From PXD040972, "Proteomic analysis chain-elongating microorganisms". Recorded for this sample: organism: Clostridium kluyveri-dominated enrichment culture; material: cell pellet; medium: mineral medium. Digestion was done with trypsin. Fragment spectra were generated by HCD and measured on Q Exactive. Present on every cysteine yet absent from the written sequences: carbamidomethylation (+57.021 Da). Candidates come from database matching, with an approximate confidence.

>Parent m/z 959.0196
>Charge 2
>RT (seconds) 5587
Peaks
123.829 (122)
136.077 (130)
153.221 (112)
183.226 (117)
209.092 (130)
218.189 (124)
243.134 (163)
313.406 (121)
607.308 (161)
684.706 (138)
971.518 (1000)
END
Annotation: 607.308 y(6)+; 971.518 y(10)+; 243.134 b(2)+; 136.077 imm Y
Proposed peptide: ELLYAATAIPPGISTGNTK (tentative, 60%)
Measured neutral mass: 1916.025 Da